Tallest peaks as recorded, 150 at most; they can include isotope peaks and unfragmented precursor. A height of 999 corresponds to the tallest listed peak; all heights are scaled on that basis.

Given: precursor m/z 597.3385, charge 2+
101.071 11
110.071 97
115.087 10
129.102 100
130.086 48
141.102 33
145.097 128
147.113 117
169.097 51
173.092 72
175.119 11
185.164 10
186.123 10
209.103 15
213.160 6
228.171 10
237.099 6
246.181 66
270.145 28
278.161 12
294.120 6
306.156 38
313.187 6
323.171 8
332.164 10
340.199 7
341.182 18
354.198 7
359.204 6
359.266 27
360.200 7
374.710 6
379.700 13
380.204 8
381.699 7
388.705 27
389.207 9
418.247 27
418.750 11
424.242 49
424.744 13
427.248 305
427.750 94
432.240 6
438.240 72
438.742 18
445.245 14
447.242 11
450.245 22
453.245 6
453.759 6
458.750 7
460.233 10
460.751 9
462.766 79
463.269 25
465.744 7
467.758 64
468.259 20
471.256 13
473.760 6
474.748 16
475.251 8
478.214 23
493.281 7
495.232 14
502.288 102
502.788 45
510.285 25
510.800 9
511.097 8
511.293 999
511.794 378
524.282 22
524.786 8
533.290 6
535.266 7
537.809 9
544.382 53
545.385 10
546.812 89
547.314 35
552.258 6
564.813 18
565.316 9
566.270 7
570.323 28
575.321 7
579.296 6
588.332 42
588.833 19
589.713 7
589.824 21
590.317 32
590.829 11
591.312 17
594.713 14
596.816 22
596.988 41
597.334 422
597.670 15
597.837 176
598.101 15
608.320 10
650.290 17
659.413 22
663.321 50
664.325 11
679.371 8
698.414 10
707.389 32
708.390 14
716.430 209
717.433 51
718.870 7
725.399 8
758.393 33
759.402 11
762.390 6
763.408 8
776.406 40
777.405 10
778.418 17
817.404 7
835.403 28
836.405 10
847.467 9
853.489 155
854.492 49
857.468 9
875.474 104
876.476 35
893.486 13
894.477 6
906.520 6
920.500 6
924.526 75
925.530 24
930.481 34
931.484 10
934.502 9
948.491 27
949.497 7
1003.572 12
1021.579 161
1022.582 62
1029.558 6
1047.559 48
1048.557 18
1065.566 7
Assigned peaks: 147.113 = y1 +K | 246.181 = y2 +V | 359.266 = y3 +L | 544.382 = y5 +GK | 659.413 = y6 +D | 716.430 = y7 +G | 853.489 = y8 +H | 427.248 = y8++ | 924.526 = y9 +A | 462.766 = y9++ | 1021.579 = y10 +P | 511.293 = y10++ | 546.812 = y11++ +A | 173.092 = b2 +TA | 270.145 = b3 +P | 341.182 = b4 +A | 535.266 = b6 +HG | 650.290 = b7 +D | 835.403 = b9 +GK | 948.491 = b10 +L | 474.748 = b10++ | 1047.559 = b11 +V | 524.282 = b11++ | 129.102 = y1-H2O | 130.086 = y1-NH3 | 228.171 = y2-H2O | 698.414 = y7-H2O | 418.247 = y8-H2O++ | 906.520 = y9-H2O | 453.759 = y9-H2O++ | 1003.572 = y10-H2O | 502.288 = y10-H2O++ | 537.809 = y11-H2O++ | 323.171 = b4-H2O | 460.233 = b5-H2O | 930.481 = b10-H2O | 465.744 = b10-H2O++ | 145.097 = a2 | 313.187 = a4 | 920.500 = a10 | 588.332 = precursor-H2O++ | 597.334 = precursor++ | 141.102 = int(AP-CO) | 169.097 = int(AP) | 185.164 = int(LV-CO) | 186.123 = int(GK) | 209.103 = int(AH) | 213.160 = int(LV) | 306.156 = int(PAH) | 110.071 = imm(H) | 418.750 = y8-H2O++ iso1 | 427.750 = y8++ iso1 | 463.269 = y9++ iso1 | 475.251 = b10++ iso1 | 502.788 = y10-H2O++ iso1 | 511.794 = y10++ iso1 | 524.786 = b11++ iso1 | 545.385 = y5 iso1 | 547.314 = y11++ iso1 | 588.833 = precursor-H2O++ iso1 | 597.837 = precursor++ iso1 | 717.433 = y7 iso1 | 836.405 = b9 iso1 | 854.492 = y8 iso1 | 925.530 = y9 iso1 | 931.484 = b10-H2O iso1 | 949.497 = b10 iso1 | 1022.582 = y10 iso1 | 1048.557 = b11 iso1
Possible sequences:
1. TAPAHGDGKLVK | 99%
Molecular formula: C52H88N16O16
Mass error: +5.0 ppm
Backbone bonds with an ion: 10 of 11
Species: Akkermansia muciniphila
Order not shown by the fragments: G8-K9

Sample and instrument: Biological source: Akkermansia muciniphila ATCC BAA-835. The sample: strain: MucT (ATCC BAA-835); material: cells; medium: basal medium; treatment: vehicle control; time: 12 h. Proteolysis: trypsin. Acquisition details: instrument Orbitrap Exploris 480, fragmentation HCD.